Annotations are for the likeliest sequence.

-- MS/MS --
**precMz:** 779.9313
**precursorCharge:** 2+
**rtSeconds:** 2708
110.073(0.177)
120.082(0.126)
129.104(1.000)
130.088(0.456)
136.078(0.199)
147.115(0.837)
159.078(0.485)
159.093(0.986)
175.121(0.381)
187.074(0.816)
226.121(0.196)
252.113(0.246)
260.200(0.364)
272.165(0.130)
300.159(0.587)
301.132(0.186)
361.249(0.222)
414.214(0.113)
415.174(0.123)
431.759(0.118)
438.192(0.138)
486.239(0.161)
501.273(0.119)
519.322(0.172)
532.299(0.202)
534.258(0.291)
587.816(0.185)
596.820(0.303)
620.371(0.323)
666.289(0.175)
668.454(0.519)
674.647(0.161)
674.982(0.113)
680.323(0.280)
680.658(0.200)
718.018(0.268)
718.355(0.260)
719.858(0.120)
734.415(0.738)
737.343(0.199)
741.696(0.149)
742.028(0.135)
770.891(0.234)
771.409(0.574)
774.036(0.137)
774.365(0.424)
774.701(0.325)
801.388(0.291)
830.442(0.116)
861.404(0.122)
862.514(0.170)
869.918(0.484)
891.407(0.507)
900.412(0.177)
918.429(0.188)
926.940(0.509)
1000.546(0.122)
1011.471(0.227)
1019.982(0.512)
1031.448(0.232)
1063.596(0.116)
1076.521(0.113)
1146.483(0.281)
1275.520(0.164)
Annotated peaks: 136.078 immonium Y, 175.121 y1, 414.214 b3, 668.454 y6, 771.409 parent-NH3++, 891.407 b7
Peptide: RQEYAQDIPAVLR
Conf.: probable
Modifications: none; Intensity explained: 12%; Bond coverage: 3 of 12; Observed mass: 1557.848 Da; Residues the ladder does not order: R1-E3, Y4-D7, I8-L12

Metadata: Conditions of this sample: material: bacterial cells; medium: meat simulation medium; time: exponential growth phase. The protein sample was treated with trypsin for digestion. The measurements used Q Exactive HF-X as the mass spectrometer and HCD for fragmentation.